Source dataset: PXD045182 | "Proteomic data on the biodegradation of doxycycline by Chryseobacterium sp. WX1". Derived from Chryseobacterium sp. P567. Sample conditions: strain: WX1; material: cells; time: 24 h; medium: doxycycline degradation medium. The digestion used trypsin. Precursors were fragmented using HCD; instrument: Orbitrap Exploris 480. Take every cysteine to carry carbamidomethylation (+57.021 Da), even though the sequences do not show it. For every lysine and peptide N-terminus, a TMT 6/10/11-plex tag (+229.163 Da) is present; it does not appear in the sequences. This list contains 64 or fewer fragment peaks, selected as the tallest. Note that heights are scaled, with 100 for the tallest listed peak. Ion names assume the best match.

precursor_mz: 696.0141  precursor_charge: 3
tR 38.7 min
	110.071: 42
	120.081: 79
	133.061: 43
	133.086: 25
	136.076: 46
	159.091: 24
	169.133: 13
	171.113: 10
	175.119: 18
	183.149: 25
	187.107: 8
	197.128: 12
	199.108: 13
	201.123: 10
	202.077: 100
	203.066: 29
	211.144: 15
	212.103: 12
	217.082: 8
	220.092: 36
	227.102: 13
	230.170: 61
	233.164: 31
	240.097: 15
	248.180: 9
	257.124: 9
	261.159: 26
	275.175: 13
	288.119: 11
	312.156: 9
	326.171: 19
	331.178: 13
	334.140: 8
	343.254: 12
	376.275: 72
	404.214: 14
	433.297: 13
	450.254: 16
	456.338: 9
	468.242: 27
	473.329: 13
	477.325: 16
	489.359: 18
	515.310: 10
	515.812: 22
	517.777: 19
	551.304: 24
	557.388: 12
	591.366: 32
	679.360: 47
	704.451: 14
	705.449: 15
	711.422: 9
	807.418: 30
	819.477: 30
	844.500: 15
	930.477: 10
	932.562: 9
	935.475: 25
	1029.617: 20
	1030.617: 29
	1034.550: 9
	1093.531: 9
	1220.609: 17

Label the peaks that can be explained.
imm. F 120.08
y1 133.06
imm. Y 136.08
y2-NH3 203.07
y2 220.09
whole tag 230.17
internal ATD 288.12
internal ADF 334.14
b2 450.25
b3 551.30
b4 679.36
b5 807.42
b6 935.48
b7 1034.55
b9 1220.61

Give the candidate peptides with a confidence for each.
GYTQQQVADFIATDVSN 0.99

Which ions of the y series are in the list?
y1 and y2.

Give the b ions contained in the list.
b2, b3, b4, b5, b6, b7 and b9.